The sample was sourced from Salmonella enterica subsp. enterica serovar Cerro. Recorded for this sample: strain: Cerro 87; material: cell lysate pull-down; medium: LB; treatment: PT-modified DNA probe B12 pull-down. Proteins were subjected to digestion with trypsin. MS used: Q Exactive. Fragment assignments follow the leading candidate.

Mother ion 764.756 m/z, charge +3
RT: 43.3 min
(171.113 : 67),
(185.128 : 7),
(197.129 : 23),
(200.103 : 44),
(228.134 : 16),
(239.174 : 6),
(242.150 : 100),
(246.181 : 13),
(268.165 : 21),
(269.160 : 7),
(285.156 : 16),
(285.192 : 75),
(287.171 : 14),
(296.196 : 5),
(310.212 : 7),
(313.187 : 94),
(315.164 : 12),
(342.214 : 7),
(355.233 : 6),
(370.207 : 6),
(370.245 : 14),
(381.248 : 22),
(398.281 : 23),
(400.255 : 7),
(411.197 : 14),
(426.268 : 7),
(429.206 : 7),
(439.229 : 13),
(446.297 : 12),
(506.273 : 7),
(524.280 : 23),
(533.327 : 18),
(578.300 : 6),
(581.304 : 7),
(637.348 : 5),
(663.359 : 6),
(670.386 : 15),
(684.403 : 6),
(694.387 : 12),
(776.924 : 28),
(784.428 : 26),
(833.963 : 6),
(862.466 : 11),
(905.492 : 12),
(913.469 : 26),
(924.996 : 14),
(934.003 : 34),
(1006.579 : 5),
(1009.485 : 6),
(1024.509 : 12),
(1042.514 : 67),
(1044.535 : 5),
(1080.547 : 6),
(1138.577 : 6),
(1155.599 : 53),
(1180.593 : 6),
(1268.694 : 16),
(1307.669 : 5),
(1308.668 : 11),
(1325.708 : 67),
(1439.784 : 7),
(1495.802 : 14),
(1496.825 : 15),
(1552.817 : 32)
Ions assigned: 246.181: y2, 446.297: y4, 533.327: y5, 670.386: y6, 784.428: y7, 913.469: y8, 1042.514: y9, 1155.599: y10, 578.300: y10(2+), 1268.694: y11, 1325.708: y12, 663.359: y12(2+), 1495.802: y14, 1552.817: y15, 776.924: y15(2+), 905.492: y18(2+), 934.003: y19(2+), 171.113: b2, 242.150: b3, 313.187: b4, 426.268: b5, 1024.509: y9-18, 1138.577: y10-17, 1308.668: y12-17, 924.996: y19-18(2+), 1006.579: b13-18, 285.192: a4, 185.128: internal AI, 200.103: internal GAA, 228.134: internal GIG, 285.156: internal GIGG, 315.164: internal IGSG
Suggested sequence: IGAAIGSGIGGLGLIEENHSSLVK
Posterior probability: 99%
Mods: none; Elemental formula: C100H170N28O33; Monoisotopic mass: 2291.2485 Da; Bonds covered: 17 of 23; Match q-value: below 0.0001